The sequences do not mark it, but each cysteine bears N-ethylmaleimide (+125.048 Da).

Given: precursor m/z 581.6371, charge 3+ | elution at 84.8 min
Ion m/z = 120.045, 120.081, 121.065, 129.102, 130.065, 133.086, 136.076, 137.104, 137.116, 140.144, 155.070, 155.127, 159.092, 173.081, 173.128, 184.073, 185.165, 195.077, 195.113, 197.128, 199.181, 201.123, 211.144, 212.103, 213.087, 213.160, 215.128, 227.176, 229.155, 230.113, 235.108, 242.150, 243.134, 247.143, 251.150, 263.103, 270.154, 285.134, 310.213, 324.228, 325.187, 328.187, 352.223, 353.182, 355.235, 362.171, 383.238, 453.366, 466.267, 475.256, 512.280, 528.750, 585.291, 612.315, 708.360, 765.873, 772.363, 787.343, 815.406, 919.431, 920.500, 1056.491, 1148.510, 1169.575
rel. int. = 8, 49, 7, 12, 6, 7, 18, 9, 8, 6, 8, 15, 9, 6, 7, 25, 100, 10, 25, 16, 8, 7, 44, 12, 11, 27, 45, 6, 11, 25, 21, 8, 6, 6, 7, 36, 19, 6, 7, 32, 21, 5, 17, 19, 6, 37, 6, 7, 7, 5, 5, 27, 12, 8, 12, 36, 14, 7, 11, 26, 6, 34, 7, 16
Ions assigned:
  155.127 y1
  270.154 y2
  383.238 y3
  512.280 y4
  772.363 y6
  919.431 y7
  1056.491 y8
  528.750 y8++
  1169.575 y9
  585.291 y9++
  708.360 y11++
  765.873 y12++
  815.406 y13++
  213.160 b2
  328.187 b3
  475.256 b4
  137.116 y1-H2O
  185.165 a2
  235.108 int(DF-CO)
  243.134 int(EI)
  247.143 int(FV)
  251.150 int(IH)
  263.103 int(DF)
  285.134 int(HF)
  362.171 int(VDF)
  120.081 immonium F
Candidates:
1. LVDFVIHFMEEIDK[+8.0142] (near certain, 99%)
Elemental formula: C75[13C]6H123N15[15N]2O23S; Matched intensity: 52%; Backbone bonds with an ion: 12 of 13; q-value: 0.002; Precursor neutral mass: 1741.889 Da; Order not fixed by the main ion series: M9-E10

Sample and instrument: The proteins had been digested by trypsin. Tandem mass spectra were obtained on Q Exactive HF by means of HCD fragmentation.